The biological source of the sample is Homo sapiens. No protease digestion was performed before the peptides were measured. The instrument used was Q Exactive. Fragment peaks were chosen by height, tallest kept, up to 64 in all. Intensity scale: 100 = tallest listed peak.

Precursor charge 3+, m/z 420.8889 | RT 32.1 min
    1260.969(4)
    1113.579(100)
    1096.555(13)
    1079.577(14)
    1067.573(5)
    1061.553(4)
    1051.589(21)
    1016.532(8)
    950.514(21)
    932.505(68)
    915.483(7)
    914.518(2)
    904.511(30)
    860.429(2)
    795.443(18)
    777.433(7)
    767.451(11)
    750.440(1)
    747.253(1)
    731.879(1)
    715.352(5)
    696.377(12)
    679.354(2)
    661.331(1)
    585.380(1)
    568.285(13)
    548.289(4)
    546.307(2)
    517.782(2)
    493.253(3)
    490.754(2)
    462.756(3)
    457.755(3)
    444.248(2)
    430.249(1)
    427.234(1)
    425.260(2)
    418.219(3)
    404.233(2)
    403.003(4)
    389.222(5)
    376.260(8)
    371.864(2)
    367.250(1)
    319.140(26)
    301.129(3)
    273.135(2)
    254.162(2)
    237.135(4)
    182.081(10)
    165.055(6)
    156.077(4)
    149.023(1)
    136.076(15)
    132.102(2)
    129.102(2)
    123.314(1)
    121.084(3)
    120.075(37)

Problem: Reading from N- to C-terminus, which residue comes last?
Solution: It is tyrosine (Y).

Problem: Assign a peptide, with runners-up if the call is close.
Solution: FPRAQDKVHY
Posterior probability: 99%

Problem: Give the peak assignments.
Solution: 182.08 y1, 319.14 y2, 546.31 y4, 661.33 y5, 860.43 y7, 1016.53 y8, 1113.58 y9, 371.86 y9^3, 715.35 b6, 1079.58 b9, 301.13 y2-H2O, 1096.56 y9-NH3, 548.29 y9-H2O^2, 462.76 b8-H2O^2, 1061.55 b9-H2O, 568.29 internal PRAQD, 696.38 internal PRAQDK, 136.08 imm(Y)